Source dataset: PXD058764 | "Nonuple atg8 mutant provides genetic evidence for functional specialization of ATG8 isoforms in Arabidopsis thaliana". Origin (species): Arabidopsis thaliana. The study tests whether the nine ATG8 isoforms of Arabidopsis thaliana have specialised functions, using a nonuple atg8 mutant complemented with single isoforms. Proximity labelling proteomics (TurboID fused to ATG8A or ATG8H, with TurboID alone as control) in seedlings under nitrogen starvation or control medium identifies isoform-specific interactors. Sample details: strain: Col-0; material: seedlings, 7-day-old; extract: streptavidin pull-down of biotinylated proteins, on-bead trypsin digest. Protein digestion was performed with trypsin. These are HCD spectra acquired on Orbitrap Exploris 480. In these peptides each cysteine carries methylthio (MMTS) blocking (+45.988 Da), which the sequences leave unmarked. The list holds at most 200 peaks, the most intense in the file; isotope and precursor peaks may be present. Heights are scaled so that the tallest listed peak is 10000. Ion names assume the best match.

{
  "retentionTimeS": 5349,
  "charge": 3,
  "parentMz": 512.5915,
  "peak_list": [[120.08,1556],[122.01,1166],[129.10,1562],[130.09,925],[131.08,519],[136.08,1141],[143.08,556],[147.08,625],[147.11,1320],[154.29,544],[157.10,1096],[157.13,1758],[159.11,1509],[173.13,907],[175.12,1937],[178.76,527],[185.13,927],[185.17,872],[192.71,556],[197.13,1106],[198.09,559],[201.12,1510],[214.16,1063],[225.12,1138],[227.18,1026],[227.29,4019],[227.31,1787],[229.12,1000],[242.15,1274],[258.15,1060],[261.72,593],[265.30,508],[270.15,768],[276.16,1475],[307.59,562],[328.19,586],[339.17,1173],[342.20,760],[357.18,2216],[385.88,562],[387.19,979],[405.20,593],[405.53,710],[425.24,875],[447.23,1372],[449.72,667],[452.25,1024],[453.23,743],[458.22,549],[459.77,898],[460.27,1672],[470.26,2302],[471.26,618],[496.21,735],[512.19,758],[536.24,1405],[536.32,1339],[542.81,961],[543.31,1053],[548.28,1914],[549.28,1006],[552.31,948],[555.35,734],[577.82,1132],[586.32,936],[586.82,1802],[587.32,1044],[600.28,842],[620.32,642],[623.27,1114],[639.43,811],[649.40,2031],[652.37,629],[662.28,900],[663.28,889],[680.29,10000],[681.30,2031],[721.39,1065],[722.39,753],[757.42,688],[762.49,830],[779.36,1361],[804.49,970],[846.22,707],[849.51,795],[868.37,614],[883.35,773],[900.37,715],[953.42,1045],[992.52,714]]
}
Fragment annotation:
y1 147.11
y2 276.16
y3 405.20
y4 536.24
y5 623.27
y6 680.29
y7 779.36
y9 953.42
b2 242.15
b3 357.18
b4 470.26
b7 757.42
y1-H2O 129.10
y1-NH3 130.09
y2-H2O 258.15
y3-H2O 387.19
y6-H2O 662.28
b2-NH3 225.12
b3-H2O 339.17
b4-H2O 452.25
b4-NH3 453.23
b6-H2O 652.37
a2 214.16
int(LDL) 342.20
b4 iso1 471.26
y6 iso1 681.30
Leading candidate: QLDLLSSVGSMEEK
Est. probability: 99%
Competing matches: none close
PTMs: none
Chemical formula: C64H110N16O25S
Theoretical neutral mass: 1534.7549 Da
Matched intensity: 38%
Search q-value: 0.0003
Measured neutral mass: 1534.753 Da